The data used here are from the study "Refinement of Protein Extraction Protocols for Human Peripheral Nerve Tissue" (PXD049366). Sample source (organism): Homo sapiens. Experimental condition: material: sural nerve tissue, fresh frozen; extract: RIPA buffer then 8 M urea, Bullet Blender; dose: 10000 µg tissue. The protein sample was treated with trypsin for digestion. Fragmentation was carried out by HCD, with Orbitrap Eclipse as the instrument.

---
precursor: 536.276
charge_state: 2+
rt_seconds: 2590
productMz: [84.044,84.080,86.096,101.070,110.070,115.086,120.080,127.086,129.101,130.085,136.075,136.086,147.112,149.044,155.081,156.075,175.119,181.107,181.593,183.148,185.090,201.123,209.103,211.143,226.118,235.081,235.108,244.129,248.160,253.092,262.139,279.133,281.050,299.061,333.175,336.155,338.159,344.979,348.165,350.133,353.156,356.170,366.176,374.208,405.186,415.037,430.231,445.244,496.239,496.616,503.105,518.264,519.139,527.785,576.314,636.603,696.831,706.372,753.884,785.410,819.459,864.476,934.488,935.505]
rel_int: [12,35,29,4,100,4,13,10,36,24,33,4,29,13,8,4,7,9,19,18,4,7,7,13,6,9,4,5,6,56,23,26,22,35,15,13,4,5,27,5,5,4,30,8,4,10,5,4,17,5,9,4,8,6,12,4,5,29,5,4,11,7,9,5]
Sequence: HDIPIYADK, firm, 99%
Mods: none
Chemical formula: C49H74N12O15
Theoretical neutral mass: 1070.5397 Da
Cleavages seen: 7 of 8
From protein: Inorganic pyrophosphatase (PPA1, Q15181)
Species: Homo sapiens
Peptide ends: one end was not made by the enzyme
Stretches of unproven order: P4-I5
Peak identities:
y1 147.11
y2 262.14
y3 333.18
y4 496.24
y6 706.37
y7 819.46
y8 934.49
b2 253.09
b3 366.18
b5 576.31
y1-18 129.10
y1-17 130.09
y2-18 244.13
b2-18 235.08
b3-18 348.17
int(IP-28) 183.15
int(IP) 211.14
int(YA) 235.11
int(YAD) 350.13
int(PIY) 374.21
int(PIYA) 445.24
imm K-17 84.08
imm L/I 86.10
imm H 110.07
imm Y 136.08